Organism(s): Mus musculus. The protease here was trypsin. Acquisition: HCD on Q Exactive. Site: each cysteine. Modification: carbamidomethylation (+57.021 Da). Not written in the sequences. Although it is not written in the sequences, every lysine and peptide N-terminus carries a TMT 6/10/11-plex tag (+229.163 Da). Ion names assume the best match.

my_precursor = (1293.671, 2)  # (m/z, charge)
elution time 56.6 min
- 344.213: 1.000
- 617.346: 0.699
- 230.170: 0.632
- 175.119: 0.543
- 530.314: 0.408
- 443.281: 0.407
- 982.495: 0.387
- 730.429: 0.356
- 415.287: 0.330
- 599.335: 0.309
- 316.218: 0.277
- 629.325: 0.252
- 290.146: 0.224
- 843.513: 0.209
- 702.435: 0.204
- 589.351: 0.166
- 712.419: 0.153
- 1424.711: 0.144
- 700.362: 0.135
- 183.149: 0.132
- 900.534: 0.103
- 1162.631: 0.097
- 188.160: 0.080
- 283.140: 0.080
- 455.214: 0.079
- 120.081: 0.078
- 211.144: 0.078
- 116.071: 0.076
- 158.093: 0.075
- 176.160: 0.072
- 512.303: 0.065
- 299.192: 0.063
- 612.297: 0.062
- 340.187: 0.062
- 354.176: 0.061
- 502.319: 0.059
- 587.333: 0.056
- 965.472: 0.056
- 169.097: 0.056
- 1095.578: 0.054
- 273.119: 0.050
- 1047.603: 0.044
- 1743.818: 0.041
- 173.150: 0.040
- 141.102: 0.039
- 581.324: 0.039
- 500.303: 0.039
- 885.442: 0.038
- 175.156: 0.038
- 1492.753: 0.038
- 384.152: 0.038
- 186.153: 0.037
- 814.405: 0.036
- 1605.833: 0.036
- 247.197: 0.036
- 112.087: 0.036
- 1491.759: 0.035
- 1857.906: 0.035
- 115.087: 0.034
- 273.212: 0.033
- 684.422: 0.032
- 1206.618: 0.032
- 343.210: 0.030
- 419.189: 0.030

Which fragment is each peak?
175.12	y1
290.15	y2
419.19	y3
629.33	y5
700.36	y6
814.41	y7
885.44	y8
982.50	y9
1095.58	y10
1424.71	y13
1743.82	y16
344.21	b1
443.28	b2
530.31	b3
617.35	b4
730.43	b5
843.51	b6
900.53	b7
1047.60	b8
1162.63	b9
1491.76	b12
158.09	y1-NH3
273.12	y2-NH3
612.30	y5-NH3
965.47	y9-NH3
1206.62	y11-NH3
512.30	b3-H2O
599.34	b4-H2O
712.42	b5-H2O
316.22	a1
415.29	a2
502.32	a3
589.35	a4
702.44	a5
141.10	int PA-CO
169.10	int PA
183.15	int LP-CO
211.14	int LP
283.14	int PAN
340.19	int PIE
354.18	int PANA
455.21	int PIED
112.09	imm. R-NH3
120.08	imm. F
230.17	whole tag
1492.75	b12 isotope

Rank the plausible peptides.
NVSSILGFDSNQLPANAPIEDR
Certainty: secure